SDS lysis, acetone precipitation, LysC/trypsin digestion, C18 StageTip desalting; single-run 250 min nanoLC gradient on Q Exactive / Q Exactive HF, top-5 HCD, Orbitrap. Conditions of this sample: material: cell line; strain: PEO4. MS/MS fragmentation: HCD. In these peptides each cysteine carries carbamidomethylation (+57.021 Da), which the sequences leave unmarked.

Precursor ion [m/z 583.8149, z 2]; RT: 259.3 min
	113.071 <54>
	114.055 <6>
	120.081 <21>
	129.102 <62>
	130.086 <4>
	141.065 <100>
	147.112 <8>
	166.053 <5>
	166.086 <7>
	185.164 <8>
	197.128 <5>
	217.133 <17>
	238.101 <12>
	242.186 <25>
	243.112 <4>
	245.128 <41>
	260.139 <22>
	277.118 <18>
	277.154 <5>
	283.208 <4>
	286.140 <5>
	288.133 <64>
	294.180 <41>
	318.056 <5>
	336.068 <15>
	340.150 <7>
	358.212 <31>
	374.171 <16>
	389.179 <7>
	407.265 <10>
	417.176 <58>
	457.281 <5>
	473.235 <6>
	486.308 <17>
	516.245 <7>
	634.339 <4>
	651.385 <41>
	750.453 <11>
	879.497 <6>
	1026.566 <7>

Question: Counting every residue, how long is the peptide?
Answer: 9 residues.

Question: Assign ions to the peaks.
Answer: {"166.086": "y1", "294.180": "y2", "407.265": "y3", "651.385": "y5", "750.453": "y6", "879.497": "y7", "1026.566": "y8", "141.065": "b1", "288.133": "b2", "417.176": "b3", "516.245": "b4", "277.154": "y2-NH3", "113.071": "a1", "260.139": "a2", "389.179": "a3", "197.128": "int(VP)", "217.133": "int(PF-CO)", "242.186": "int(LK)", "245.128": "int(PF)", "277.118": "int(FE)", "358.212": "int(PFL)", "457.281": "int(VPFL)", "473.235": "int(FEVP)", "486.308": "int(PFLK)", "120.081": "immonium F"}

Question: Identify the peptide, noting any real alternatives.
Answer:
- [Carbamyl]-PFEVPFLKF - very high

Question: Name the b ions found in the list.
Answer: b1, b2, b3 and b4.

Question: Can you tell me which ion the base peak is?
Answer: m/z 141.065 = b1; the first residue (P), charge 1+.